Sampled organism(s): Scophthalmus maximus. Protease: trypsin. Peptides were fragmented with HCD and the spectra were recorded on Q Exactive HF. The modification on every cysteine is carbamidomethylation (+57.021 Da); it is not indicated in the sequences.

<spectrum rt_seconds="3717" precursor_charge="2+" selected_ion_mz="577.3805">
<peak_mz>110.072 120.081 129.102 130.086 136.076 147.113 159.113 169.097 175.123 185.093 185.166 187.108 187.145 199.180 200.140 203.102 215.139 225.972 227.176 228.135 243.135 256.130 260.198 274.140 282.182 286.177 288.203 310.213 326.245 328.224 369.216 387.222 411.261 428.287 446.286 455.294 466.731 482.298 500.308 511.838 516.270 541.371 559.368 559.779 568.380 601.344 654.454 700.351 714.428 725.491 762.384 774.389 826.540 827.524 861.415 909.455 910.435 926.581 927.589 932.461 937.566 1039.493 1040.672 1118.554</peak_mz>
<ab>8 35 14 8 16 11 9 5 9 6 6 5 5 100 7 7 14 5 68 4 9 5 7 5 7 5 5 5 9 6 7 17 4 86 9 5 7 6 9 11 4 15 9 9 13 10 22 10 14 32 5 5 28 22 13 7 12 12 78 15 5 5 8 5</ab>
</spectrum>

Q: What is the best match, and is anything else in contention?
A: ILTTALIPALK, 0.99

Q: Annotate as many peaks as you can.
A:
129.102 → y1-H2O+
130.086 → y1-NH3+
147.113 → y1+
169.097 → PA internal
185.093 → TT-H2O internal
187.145 → LT-CO internal
199.180 → a2+
203.102 → TT internal
215.139 → LT internal
227.176 → b2+
256.130 → TTA-H2O internal
260.198 → y2+
274.140 → TTA internal
282.182 → IPA internal
286.177 → TAL internal
310.213 → b3-H2O+
328.224 → b3+
387.222 → LTTA internal
411.261 → b4-H2O+
428.287 → y4+
455.294 → y9-H2O++
482.298 → b5-H2O+
500.308 → b5+
511.838 → y10-H2O++
541.371 → y5+
568.380 → parent-H2O++
654.454 → y6+
725.491 → y7+
826.540 → y8+
927.589 → y9+
1040.672 → y10+